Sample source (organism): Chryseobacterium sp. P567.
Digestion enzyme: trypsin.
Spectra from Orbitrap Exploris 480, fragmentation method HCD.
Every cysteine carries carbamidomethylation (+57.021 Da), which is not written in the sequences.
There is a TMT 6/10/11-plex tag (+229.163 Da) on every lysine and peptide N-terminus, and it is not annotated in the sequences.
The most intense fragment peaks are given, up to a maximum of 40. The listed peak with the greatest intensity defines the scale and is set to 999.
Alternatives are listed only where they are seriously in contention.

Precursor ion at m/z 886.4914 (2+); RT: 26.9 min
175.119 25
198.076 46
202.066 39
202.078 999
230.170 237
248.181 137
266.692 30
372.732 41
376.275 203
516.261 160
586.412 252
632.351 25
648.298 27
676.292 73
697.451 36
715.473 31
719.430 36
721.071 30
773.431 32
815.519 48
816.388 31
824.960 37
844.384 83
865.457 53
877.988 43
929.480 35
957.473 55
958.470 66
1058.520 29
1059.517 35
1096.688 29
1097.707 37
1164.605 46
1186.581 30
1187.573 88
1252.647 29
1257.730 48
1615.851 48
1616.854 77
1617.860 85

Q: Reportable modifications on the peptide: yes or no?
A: No, none.

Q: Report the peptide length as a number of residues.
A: It contains 13 residues.

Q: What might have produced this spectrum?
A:
1) GGGDCPAITQPIK (prob. 99%)

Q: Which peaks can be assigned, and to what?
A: 230.17 -> cleaved tag, 376.28 -> y(1), 516.26 -> b(4), 586.41 -> y(3), 648.30 -> a(5), 676.29 -> b(5), 697.45 -> y(4)-NH3, 815.52 -> y(5), 816.39 -> a(7), 844.38 -> b(7), 877.99 -> parent-NH3^2+, 957.47 -> b(8), 958.47 -> b(8) 13C, 1058.52 -> b(9), 1059.52 -> b(9) 13C, 1096.69 -> y(8), 1186.58 -> b(10)